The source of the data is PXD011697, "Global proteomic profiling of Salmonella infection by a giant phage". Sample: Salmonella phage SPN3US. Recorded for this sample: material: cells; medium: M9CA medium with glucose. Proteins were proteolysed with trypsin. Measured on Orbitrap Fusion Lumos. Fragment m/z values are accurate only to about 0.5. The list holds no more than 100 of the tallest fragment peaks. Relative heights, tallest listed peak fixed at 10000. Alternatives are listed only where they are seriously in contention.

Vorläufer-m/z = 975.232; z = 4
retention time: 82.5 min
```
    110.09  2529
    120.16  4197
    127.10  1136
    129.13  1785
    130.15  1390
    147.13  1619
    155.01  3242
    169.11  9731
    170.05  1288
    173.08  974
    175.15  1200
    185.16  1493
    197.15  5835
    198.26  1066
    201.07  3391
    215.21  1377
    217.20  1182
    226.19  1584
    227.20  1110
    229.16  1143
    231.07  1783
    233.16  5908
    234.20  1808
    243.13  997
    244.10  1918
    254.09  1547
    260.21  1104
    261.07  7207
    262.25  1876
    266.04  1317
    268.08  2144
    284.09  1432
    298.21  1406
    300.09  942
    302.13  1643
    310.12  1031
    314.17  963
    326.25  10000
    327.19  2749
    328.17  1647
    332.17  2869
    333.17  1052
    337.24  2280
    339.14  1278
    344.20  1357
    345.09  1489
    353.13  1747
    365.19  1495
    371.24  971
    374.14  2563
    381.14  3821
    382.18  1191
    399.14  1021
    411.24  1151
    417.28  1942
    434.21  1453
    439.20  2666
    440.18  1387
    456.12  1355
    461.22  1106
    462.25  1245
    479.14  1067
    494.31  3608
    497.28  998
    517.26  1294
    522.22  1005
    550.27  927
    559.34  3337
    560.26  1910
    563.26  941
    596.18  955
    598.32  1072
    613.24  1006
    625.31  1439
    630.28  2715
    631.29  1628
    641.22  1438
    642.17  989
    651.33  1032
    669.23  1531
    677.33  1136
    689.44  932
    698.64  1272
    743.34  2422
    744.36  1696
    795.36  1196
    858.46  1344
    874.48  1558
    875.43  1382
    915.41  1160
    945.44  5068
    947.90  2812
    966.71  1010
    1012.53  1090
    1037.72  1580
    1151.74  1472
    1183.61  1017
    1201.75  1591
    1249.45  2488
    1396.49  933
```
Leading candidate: FLAETDQGPVPVEITEVEDD[-18.0106]HVVVDGNHMLAGQNLK, long shot, 15% or FLAETDQGPVPVEITEVED[-18.0106]DHVVVDGNHMLAGQNLK, long shot, 10% or FLAETDQGPVPVEIT[-18.0106]EVEDDHVVVDGNHMLAGQNLK, long shot, 5%
Labelled peaks (best match): 110.09 (imm H), 120.16 (imm F), 147.13 (y1+), 233.16 (a2+), 243.13 (y2-NH3+ or b2-H2O+), 260.21 (y2+), 261.07 (b2+), 332.17 (b3+), 374.14 (y3+), 461.22 (b4+), 559.34 (y5+), 563.26 (y10++), 613.24 (y6-NH3+), 630.28 (y6+), 677.33 (b6+), 743.34 (y7+), 874.48 (y8+), 1201.75 (y22++), 1396.49 (y13+)